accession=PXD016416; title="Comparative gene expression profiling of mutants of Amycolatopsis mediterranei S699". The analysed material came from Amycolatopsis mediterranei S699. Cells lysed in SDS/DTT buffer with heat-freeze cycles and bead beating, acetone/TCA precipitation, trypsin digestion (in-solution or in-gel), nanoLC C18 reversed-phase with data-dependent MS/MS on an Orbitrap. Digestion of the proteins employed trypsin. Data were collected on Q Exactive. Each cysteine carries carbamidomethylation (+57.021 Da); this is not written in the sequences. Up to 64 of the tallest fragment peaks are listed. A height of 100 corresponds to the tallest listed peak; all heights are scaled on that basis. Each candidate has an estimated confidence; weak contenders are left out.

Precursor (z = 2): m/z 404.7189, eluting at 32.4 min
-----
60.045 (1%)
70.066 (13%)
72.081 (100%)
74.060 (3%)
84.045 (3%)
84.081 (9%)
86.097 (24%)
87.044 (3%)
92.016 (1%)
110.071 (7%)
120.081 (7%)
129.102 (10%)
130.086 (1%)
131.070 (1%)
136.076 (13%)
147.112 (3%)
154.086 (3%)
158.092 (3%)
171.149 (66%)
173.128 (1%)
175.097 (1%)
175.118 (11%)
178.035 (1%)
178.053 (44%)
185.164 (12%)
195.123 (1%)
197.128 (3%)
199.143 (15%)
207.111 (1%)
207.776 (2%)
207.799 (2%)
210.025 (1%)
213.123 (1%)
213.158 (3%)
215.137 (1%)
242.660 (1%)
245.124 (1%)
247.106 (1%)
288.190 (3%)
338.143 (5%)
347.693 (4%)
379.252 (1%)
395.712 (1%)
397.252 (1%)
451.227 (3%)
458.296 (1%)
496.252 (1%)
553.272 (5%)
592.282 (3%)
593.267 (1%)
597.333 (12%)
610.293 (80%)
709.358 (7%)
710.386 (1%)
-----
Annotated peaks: S immonium (60.045), V immonium (72.081), F immonium (120.081), y1-NH3 (158.092), a2 (171.149), y1 (175.118), b2 (199.143), y2-NH3 (245.124), precursor-H2O++ (395.712), y4 (496.252), y5 (553.272), y6-H2O (592.282), y6-NH3 (593.267), y6 (610.293), y7 (709.358)
Assignment: VVGGSFSR (99%)
Mods: none
Elemental formula: C35H57N11O11
Precursor error: -0.8 ppm
Explained intensity: 60%
Bonds covered: 5 of 7
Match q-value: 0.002
Protein: MoxR-like ATPase (RAM_25205, A0A9R0NZL5)
Taxon: Amycolatopsis mediterranei